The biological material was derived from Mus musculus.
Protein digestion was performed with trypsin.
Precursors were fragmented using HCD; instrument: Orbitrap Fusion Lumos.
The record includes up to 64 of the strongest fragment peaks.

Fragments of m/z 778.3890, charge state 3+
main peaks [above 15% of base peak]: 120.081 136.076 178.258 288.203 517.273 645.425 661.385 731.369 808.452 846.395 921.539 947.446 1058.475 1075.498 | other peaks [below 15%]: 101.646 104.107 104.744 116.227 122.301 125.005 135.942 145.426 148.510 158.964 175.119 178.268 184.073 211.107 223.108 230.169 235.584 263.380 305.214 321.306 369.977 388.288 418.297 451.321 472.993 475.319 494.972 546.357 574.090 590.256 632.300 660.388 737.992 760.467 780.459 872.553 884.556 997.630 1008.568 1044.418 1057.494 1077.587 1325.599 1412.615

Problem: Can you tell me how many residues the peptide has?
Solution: The peptide is 18 residues long.

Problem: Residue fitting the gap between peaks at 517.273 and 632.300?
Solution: A gap of 115.027 fits aspartate (D), residue mass 115.027.

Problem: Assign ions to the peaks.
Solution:
- imm(F), 120.081
- imm(Y), 136.076
- y1, 175.119
- y2, 288.203
- tag ion, 305.214
- b2, 475.319
- y4, 517.273
- b3, 546.357
- y5, 632.300
- b4, 661.385
- y6, 731.369
- a5, 780.459
- b5, 808.452
- y7, 846.395
- b6, 921.539
- y8, 947.446
- b7, 1008.568
- y9-H2O, 1057.494
- y9-NH3, 1058.475
- y9, 1075.498
- b8-H2O, 1077.587
- y11, 1325.599

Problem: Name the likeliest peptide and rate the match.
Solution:
1. [+304.2071]-GIADFLSSYQTDVDNDLR, probability 0.99

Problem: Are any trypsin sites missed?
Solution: Missed cleavages: none.

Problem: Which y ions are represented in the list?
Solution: y1, y2, y4, y5, y6, y7, y8, y9 and y11.

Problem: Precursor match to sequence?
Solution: Since the calculated m/z is 778.3909, the error works out to -2.4 ppm.